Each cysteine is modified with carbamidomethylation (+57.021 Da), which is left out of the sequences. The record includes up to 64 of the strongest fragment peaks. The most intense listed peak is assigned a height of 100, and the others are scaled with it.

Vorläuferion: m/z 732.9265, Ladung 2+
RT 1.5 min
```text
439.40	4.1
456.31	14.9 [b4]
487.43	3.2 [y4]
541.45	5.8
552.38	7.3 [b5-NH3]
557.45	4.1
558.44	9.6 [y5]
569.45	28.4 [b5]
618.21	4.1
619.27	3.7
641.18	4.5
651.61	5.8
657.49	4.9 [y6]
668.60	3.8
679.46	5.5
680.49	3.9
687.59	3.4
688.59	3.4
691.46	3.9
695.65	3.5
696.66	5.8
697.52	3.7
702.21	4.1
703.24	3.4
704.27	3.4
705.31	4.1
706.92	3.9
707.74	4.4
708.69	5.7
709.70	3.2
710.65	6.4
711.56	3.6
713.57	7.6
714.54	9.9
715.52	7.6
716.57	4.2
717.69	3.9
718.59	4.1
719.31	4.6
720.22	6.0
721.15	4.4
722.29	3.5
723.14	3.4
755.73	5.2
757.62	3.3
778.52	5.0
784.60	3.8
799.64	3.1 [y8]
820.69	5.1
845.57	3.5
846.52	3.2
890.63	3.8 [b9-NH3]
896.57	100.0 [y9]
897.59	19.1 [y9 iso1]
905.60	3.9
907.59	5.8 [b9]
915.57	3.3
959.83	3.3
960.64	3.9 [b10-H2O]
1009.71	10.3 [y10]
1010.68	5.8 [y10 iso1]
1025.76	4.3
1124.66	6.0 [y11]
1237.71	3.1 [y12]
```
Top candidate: INLDIPAAVAQALR (prob. 50%) / INIDIPAAVAQALR (prob. 50%)

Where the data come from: Digestion was done with trypsin. What were the spectra measured on? LTQ Orbitrap Velos. MS2 resolution: low (0.5 m/z tolerance).